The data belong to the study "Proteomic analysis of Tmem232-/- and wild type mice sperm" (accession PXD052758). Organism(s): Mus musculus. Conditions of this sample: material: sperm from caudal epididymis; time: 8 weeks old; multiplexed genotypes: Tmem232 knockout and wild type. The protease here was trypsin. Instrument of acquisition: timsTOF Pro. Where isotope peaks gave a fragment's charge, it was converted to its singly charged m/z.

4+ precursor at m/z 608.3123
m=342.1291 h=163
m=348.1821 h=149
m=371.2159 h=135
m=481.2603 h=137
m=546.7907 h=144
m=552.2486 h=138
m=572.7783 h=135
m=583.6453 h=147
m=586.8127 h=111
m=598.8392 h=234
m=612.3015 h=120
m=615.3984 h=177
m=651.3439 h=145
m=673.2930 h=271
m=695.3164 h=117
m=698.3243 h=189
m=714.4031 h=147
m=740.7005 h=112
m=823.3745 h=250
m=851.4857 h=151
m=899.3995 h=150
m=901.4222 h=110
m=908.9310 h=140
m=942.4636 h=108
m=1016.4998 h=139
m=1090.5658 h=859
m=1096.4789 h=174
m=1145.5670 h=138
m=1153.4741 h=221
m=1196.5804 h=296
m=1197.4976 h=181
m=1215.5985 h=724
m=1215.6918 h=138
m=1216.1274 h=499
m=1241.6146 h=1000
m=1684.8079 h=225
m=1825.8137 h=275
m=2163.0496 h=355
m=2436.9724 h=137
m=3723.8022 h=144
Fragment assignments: -
Matches: none found